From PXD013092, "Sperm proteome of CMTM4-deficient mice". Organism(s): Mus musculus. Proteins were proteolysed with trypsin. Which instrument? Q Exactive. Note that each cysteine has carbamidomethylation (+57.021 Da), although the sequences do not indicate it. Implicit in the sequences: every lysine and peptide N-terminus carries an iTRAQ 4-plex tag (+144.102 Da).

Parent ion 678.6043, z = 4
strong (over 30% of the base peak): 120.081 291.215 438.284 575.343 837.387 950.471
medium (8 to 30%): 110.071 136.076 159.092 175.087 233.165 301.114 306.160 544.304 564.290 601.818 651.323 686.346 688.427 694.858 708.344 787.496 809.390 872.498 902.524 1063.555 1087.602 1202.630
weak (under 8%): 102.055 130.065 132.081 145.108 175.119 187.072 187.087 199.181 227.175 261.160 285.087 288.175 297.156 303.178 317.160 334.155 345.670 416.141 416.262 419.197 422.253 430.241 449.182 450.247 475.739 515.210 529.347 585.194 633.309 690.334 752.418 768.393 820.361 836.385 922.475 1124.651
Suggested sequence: ASFNSGELLLFWDGQDVIHFK
Probability: 0.99
Alternatives: none found
Formula: C122[13C]6H187N29[15N]2O34
Precursor error: -4.3 ppm
Share of listed intensity explained: 85%
Bond coverage: 18 of 20
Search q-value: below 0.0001
Taxon: Mus musculus
Observed mass: 2710.388 Da
Assignments:
102.055 Imm-E
110.071 Imm-H
120.081 Imm-F
145.108 intact tag
159.092 Imm-W
187.072 int GE
199.181 int LL-CO
227.175 int LL
233.165 int LF-CO
261.160 int LF
288.175 y3(2+)
291.215 y1
301.114 int DGQ
303.178 b2
306.160 int FW-CO
334.155 int FW
416.141 int DGQD
422.253 a3
438.284 y2
449.182 int FWD
450.247 b3
544.304 y8(2+)
564.290 b4
575.343 y3
601.818 y9(2+)
633.309 b5-H2O
651.323 b5
686.346 y10-NH3(2+)
688.427 y4
690.334 b6-H2O
694.858 y10(2+)
708.344 b6
768.393 y11(2+)
787.496 y5
809.390 a7
820.361 b7-NH3
837.387 b7
902.524 y6
922.475 a8
950.471 b8
1063.555 b9
1087.602 y8
1202.630 y9